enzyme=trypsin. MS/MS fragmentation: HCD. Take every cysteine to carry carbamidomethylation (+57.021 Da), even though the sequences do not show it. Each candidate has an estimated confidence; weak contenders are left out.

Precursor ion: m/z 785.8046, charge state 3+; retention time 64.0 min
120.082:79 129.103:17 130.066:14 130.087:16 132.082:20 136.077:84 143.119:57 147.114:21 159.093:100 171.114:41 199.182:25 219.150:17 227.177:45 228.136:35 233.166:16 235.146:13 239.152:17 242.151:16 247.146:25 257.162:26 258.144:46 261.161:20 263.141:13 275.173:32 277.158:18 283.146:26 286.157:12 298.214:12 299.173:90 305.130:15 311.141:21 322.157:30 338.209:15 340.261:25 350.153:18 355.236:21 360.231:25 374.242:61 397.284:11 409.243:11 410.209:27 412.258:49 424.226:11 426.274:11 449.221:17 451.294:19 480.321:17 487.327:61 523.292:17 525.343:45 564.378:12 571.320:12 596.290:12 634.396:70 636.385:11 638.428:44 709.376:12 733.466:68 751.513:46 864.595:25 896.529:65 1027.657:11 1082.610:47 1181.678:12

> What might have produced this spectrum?
  AVQLLILLYFVWYVFIVQK (99%)

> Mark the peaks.
- W immonium, 159.093
- b3, 299.173
- Y immonium, 136.077
- F immonium, 120.082
- y5, 634.396
- y6, 733.466
- y7, 896.529
- y4, 487.327
- y3, 374.242
- a2, 143.119
- b4, 412.258
- y8, 1082.610
- y2-17, 258.144
- b7, 751.513
- int. LL, 227.177
- b5, 525.343
- b6, 638.428
- b2, 171.114
- int. VQ, 228.136
- y2, 275.173
- int. WY-28, 322.157
- int. YFV, 410.209
- int. YF-28, 283.146
- y2-18, 257.162
- b8, 864.595
- int. VFI, 360.231
- int. LL-28, 199.182
- int. FV, 247.146
- int. LLI, 340.261
- int. QLL, 355.236
- int. YF, 311.141
- y1, 147.114
- int. FI, 261.161
- int. WY, 350.153
- int. LY, 277.158
- y1-18, 129.103
- int. VWY, 449.221
- int. FV-28, 219.150
- int. LYFV, 523.292
- int. FI-28, 233.166
- y1-17, 130.087
- int. QL, 242.151
- int. YV-28, 235.146
- int. YV, 263.141
- int. VW, 286.157
- int. YFVW, 596.290
- y9, 1181.678
- b9, 1027.657
- int. LYF, 424.226

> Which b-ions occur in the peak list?
b2, b3, b4, b5, b6, b7, b8 and b9.

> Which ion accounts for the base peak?
The annotation at m/z 159.093 is W immonium, which stands for the immonium ion of tryptophan.

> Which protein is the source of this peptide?
P2X purinoceptor 2 (P2RX2, Q9UBL9), residues 47 to 65.